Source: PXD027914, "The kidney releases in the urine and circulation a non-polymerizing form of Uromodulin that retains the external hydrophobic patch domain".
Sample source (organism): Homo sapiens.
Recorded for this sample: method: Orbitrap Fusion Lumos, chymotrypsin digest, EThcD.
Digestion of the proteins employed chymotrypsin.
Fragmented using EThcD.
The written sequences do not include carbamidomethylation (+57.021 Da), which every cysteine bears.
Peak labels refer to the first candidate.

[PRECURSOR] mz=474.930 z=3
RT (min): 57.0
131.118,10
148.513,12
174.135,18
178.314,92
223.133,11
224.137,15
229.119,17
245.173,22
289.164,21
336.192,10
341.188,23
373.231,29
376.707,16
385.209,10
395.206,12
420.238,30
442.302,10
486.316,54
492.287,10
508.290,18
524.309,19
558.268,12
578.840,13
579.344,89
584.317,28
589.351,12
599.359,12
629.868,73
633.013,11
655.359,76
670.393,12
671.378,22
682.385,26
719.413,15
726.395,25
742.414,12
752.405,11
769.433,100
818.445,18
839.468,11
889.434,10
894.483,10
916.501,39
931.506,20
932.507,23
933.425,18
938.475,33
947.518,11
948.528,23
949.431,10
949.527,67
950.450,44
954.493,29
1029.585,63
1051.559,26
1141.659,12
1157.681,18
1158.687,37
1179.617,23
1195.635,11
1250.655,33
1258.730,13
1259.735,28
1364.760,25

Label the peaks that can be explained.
[(524.31, "y4"), (671.38, "y5"), (336.19, "y5^2"), (742.41, "y6"), (839.47, "y7"), (420.24, "y7^2"), (954.49, "y8"), (1195.64, "y10"), (395.21, "z3"), (508.29, "z4"), (655.36, "z5"), (726.40, "z6"), (938.48, "z8"), (1051.56, "z9"), (1179.62, "z10"), (1250.66, "z11"), (584.32, "b5"), (341.19, "b6^2"), (752.41, "b7"), (376.71, "b7^2"), (174.14, "c1"), (245.17, "c2"), (373.23, "c3"), (486.32, "c4"), (769.43, "c7"), (916.50, "c8"), (1029.59, "c9"), (1157.68, "c10"), (579.34, "c10^2"), (1258.73, "c11"), (629.87, "c11^2"), (229.12, "int LD")]

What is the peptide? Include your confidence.
  RAQLDPAFIKTY (prob. 0.99)

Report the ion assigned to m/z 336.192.
m/z 336.192: y5^2, the last 5 residues (FIKTY), charge 2+.

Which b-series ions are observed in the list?
b5, b6 and b7.